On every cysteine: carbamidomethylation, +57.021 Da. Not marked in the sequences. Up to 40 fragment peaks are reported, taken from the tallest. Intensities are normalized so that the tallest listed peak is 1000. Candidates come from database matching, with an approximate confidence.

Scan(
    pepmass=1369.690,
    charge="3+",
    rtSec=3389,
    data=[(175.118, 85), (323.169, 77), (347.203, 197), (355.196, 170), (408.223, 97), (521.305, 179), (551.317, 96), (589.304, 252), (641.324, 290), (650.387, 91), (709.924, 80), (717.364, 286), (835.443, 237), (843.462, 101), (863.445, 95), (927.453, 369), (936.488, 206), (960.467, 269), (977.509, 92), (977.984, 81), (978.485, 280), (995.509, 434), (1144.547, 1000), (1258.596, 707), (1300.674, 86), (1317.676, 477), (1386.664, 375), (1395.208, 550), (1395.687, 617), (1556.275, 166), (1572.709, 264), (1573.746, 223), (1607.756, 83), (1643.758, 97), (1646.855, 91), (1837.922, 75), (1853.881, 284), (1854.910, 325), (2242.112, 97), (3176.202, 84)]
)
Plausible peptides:
1. SAPVPVTTQNPPGAPPNVLWQTPLAWQNPSGWQNQTAR as its M+1 isotope (85%)
Molecular formula: C185H277N53O54 | Theoretical neutral mass: 4105.0558 Da | Explained intensity: 75% | Bonds covered: 16 of 37 | Observed mass: 4106.048 Da (M+1 peak) | Order not shown by the fragments: S1-V4, P5-V6, T7-N10, P11-A14, P15-Q21, P23-L24, P29-S30, G31-W32, N34-Q35, T36-A37
Peak assignments:
m/z 175.12: y1+
m/z 323.17: int(PPGA)
m/z 347.20: y3+
m/z 355.20: b4+
m/z 408.22: int(PPNV)
m/z 521.31: int(PPNVL)
m/z 551.32: b6+
m/z 589.30: y5+
m/z 641.32: int(PVTTQN)
m/z 717.36: y6+
m/z 863.45: b9-H2O+
m/z 927.45: y16++
m/z 960.47: y8+
m/z 977.51: b10-H2O+
m/z 977.98: y17++
m/z 978.49: b10-NH3+
m/z 995.51: b10+
m/z 1144.55: y10+
m/z 1258.60: y11+
m/z 1317.68: b14+
m/z 1386.66: y12+
m/z 1395.21: y24++
m/z 1556.28: y28++
m/z 1572.71: y13+
m/z 1643.76: y14+
m/z 1853.88: y16+

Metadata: This one is from Homo sapiens. Enzymatic digestion was performed using trypsin. Precursor fragmentation: HCD.